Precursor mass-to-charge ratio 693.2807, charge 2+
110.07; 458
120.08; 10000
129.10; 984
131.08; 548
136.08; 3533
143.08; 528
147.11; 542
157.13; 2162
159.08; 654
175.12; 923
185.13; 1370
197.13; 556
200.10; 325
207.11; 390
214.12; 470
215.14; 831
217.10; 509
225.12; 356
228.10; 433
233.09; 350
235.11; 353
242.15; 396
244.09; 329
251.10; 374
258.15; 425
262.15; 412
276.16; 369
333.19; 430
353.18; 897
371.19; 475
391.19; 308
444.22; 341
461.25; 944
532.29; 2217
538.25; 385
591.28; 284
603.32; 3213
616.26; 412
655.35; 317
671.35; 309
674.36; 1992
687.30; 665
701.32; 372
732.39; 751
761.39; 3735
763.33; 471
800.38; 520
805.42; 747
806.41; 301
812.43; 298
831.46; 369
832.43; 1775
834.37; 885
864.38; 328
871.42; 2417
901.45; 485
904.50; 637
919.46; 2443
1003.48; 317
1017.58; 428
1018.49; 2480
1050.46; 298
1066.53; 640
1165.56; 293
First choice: YDDGAYYFDEK
Conf.: 99%
PTMs: none; Calculated monoisotopic mass: 1384.5459 Da; Bond coverage: 6 of 10; Observed mass: 1384.547 Da; Order not fixed by the main ion series: Y1-A5
Annotated peaks:
110.07; 458 [none]
120.08; 10000 [imm. F]
129.10; 984 [y1-H2O]
131.08; 548 [none]
136.08; 3533 [imm. Y]
143.08; 528 [none]
147.11; 542 [y1]
157.13; 2162 [none]
159.08; 654 [none]
175.12; 923 [none]
185.13; 1370 [none]
197.13; 556 [none]
200.10; 325 [none]
207.11; 390 [none]
214.12; 470 [none]
215.14; 831 [none]
217.10; 509 [none]
225.12; 356 [none]
228.10; 433 [none]
233.09; 350 [none]
235.11; 353 [none]
242.15; 396 [none]
244.09; 329 [int. DGA]
251.10; 374 [a2]
258.15; 425 [y2-H2O]
262.15; 412 [none]
276.16; 369 [y2]
333.19; 430 [none]
353.18; 897 [none]
371.19; 475 [none]
391.19; 308 [y3]
444.22; 341 [none]
461.25; 944 [none]
532.29; 2217 [none]
538.25; 385 [y4]
591.28; 284 [none]
603.32; 3213 [none]
616.26; 412 [none]
655.35; 317 [none]
671.35; 309 [none]
674.36; 1992 [none]
687.30; 665 [none]
701.32; 372 [y5]
732.39; 751 [none]
761.39; 3735 [none]
763.33; 471 [none]
800.38; 520 [none]
805.42; 747 [none]
806.41; 301 [none]
812.43; 298 [none]
831.46; 369 [none]
832.43; 1775 [none]
834.37; 885 [none]
864.38; 328 [y6]
871.42; 2417 [none]
901.45; 485 [none]
904.50; 637 [none]
919.46; 2443 [none]
1003.48; 317 [none]
1017.58; 428 [none]
1018.49; 2480 [none]
1050.46; 298 [none]
1066.53; 640 [none]
1165.56; 293 [none]

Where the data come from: Digested with trypsin. Ion dissociation was performed by HCD.